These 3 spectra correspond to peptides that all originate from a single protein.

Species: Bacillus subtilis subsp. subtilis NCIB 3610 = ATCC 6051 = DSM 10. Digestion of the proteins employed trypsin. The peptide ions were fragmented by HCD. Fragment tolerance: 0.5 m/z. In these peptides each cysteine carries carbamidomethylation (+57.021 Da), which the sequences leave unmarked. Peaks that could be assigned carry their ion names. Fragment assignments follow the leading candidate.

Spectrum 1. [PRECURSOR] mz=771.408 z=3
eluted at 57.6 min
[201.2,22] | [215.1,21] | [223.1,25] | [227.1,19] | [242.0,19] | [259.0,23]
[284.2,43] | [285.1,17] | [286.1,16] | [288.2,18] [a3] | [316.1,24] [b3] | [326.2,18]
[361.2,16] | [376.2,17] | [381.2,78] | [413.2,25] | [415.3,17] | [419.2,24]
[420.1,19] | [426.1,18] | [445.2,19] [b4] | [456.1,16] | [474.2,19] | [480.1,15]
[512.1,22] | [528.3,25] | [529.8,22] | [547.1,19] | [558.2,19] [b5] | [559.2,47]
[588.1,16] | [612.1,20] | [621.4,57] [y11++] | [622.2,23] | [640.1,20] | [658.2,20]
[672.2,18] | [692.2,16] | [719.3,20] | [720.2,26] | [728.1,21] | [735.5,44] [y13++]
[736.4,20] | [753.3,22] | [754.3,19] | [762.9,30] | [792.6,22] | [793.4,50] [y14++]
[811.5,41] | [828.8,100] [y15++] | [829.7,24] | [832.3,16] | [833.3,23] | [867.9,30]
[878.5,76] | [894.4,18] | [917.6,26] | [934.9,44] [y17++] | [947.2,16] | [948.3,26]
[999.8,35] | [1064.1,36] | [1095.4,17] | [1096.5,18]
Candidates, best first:
- SVEELVADLDSVPENIRTAVR (0.99)

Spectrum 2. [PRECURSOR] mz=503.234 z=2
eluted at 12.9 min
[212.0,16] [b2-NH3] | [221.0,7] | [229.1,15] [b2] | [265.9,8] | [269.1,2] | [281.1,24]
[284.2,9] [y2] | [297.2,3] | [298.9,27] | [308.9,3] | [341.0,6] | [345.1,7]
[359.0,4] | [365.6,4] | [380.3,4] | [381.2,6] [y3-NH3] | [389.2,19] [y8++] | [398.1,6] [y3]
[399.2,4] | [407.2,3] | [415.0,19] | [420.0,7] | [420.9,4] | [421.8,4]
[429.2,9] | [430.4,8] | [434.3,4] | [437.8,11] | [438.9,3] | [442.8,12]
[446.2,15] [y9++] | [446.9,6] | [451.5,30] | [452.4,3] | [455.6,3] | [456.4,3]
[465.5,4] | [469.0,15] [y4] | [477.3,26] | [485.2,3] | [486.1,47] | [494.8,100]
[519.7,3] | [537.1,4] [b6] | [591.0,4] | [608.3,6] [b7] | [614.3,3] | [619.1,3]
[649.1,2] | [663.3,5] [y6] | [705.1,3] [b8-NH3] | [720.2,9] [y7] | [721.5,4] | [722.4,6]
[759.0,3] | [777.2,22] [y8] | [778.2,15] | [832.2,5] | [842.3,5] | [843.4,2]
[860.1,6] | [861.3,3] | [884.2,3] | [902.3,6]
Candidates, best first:
- NNGGGHANHK (0.99)

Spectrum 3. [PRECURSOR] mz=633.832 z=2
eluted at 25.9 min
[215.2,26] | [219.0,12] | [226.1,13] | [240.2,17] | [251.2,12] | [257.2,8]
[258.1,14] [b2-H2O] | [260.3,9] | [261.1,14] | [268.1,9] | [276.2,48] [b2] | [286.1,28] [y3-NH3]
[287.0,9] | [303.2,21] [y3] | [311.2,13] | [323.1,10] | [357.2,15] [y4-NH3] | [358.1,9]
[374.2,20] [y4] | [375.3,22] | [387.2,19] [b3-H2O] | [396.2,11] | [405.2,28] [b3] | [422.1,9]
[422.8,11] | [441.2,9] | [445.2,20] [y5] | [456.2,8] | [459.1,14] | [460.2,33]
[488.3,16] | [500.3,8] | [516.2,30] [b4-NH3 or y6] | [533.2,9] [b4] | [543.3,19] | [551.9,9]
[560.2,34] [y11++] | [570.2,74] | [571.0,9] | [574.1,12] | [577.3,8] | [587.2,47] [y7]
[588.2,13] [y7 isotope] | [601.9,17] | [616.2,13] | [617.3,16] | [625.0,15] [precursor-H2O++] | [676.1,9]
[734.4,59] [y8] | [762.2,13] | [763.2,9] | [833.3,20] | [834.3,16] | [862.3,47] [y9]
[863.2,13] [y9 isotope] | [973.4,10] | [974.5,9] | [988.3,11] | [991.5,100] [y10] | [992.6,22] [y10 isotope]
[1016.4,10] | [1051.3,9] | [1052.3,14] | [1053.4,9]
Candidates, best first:
- FKEQFAAAAAGR (0.99)

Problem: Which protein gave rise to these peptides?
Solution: Superoxide dismutase [Mn] (sodA, P54375).

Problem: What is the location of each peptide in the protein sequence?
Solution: SVEELVADLDSVPENIRTAVR (53-73), NNGGGHANHK (74-83), FKEQFAAAAAGR (115-126).

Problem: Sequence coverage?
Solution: Covered residues: 43/202 (21%).